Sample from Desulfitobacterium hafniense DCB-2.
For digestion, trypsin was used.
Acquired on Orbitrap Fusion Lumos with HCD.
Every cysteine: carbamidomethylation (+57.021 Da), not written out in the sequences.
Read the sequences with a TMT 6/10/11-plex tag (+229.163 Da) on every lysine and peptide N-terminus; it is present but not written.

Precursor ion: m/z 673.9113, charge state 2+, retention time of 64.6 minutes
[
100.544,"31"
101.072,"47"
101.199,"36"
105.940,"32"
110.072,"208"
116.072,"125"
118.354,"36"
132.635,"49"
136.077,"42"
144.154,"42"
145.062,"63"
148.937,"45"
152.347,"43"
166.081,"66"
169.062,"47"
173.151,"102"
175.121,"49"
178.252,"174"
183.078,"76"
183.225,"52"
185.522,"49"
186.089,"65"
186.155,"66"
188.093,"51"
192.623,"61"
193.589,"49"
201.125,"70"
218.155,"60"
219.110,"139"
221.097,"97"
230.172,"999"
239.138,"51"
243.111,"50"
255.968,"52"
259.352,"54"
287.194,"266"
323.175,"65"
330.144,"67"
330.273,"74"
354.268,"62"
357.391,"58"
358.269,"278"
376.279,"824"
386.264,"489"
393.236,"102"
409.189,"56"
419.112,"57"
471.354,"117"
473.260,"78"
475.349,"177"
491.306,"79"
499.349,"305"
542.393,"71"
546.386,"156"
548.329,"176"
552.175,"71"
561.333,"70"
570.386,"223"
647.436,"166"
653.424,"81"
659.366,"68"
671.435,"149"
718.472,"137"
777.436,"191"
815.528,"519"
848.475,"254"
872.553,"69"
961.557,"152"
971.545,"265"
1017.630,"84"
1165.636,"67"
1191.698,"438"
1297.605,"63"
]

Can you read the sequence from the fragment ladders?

The precursor is at m/z 673.9113, its charge is 2+, and its neutral mass is 1345.808 Da.

y ions in order from the C-terminus, measured from water plus a proton (19.018):
y1 376.279: +357.261 = K(+229.16)
y2 491.306: +115.027 = D
y3 548.329: +57.023 = G
y5 777.436: +229.107 = a gap that could be Q + T
y6 848.475: +71.039 = A
y7 961.557: +113.082 = L/I
Last y ion to whole peptide (MH+): 385.26 = a gap that could be R, or G + V, after taking off the terminal +229.16

With a proton (1.007) as the starting point, the b ladder from the N-terminus reads:
b1 287.194: +286.187 = G with the terminal +229.16
b2 386.264: +99.070 = V
b3 499.349: +113.085 = L/I
b4 570.386: +71.037 = A
b5 671.435: +101.049 = T
b 971.545: +300.110 = a gap that could be H + Y, or N + W
Delta (MH+ - H2O - last b): 357.26 = K(+229.16)

Across the two ladders, b 671.435 to the complement of y 548.329: 128.06 = Q

Matched to GVIATQGDK, 1345.797 Da calc. The ladders do not distinguish L from I.

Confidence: 99%
Ions assigned:
- imm(Q), 101.072
- whole tag, 230.172
- b1, 287.194
- a2, 358.269
- y1, 376.279
- b2, 386.264
- a3, 471.354
- y2, 491.306
- b3, 499.349
- a4, 542.393
- y3, 548.329
- b4, 570.386
- b5-H2O, 653.424
- y4-NH3, 659.366
- b5, 671.435
- y5, 777.436
- y6, 848.475
- y7, 961.557
- b8, 971.545